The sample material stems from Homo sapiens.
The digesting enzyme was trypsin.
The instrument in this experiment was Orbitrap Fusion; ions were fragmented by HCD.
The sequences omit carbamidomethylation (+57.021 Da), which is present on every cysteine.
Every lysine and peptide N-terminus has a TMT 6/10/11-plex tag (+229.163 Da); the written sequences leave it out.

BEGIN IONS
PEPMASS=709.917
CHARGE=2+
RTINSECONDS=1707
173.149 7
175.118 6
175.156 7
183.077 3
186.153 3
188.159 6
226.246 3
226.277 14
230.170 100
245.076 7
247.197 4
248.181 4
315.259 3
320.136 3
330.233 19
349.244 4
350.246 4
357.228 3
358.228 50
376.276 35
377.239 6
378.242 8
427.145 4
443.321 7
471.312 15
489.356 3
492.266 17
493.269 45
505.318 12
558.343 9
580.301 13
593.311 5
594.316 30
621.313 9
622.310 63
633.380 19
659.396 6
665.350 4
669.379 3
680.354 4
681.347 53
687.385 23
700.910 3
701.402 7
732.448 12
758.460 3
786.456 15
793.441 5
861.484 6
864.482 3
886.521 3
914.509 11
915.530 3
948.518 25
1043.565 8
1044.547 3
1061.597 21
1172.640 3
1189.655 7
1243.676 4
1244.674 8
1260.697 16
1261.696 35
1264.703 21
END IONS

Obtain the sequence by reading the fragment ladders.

With a charge of 2+, the precursor at m/z 709.917 amounts to 1417.819 Da as a neutral molecule.

The y ladder begins at 19.018 (water plus a proton) and is read from the C-terminus:
y1 376.276: +357.258 = K(+229.16)
y2 505.318: +129.042 = E
y3 633.380: +128.062 = Q
y4 732.448: +99.068 = V
y5 861.484: +129.036 = E
y6 948.518: +87.034 = S
y7 1061.597: +113.079 = L/I
Intact peptide (MH+) less the final y ion: 357.23 = Q with the terminal +229.16

b-ion ladder, read starting at the N-terminus, from a single proton (1.007):
b1 358.228: +357.221 = Q with the terminal +229.16
b2 471.312: +113.084 = L/I
b3 558.343: +87.031 = S
b4 687.385: +129.042 = E
b5 786.456: +99.071 = V
b6 914.509: +128.053 = Q
b7 1043.565: +129.056 = E
Subtracting water and the last b ion from MH+: 357.25 = K(+229.16)

Match: QISEVQEK, calculated mass 1417.818 Da. Caveat: nothing in these steps tells L from I.

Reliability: 99%
Ions assigned:
230.170,tag ion
330.233,a1
358.228,b1
376.276,y1
443.321,a2
471.312,b2
505.318,y2
558.343,b3
633.380,y3
659.396,a4
669.379,b4-H2O
687.385,b4
700.910,parent-H2O^2
701.402,parent-NH3^2
732.448,y4
758.460,a5
786.456,b5
861.484,y5
886.521,a6
914.509,b6
948.518,y6
1043.565,b7
1061.597,y7